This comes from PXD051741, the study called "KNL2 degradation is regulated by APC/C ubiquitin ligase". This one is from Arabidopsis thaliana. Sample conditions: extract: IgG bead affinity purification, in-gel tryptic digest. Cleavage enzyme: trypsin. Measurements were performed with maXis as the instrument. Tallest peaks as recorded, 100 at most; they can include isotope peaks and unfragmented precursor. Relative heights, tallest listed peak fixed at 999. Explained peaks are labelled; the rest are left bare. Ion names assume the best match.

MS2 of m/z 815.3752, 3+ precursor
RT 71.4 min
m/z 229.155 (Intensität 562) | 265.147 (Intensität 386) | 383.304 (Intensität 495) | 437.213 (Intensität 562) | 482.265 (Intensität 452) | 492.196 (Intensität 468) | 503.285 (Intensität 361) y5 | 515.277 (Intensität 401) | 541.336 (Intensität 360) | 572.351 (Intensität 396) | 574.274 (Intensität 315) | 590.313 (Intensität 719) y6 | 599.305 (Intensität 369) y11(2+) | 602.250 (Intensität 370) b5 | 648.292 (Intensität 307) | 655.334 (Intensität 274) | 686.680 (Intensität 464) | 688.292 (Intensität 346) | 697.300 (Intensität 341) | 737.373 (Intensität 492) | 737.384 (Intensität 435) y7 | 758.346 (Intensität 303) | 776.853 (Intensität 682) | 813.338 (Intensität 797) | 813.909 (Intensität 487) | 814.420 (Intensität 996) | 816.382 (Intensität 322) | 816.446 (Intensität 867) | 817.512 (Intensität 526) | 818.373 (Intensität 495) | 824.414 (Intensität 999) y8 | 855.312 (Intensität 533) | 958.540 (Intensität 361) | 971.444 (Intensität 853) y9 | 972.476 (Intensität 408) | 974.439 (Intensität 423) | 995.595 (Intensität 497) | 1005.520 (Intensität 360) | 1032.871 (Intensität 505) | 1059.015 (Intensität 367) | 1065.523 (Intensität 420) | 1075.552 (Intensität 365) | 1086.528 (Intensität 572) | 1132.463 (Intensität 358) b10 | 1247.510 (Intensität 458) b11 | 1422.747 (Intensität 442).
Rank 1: DKNEDSSDLQDLIM[Oxidation]SFSGLGEK
Confidence: 0.90
PTMs: oxidation on M14; Precursor error: -0.9 ppm; Matched intensity: 22%; Bonds covered: 8 of 21; Order not fixed by the main ion series: D1-D5, S6-Q10, G18-K22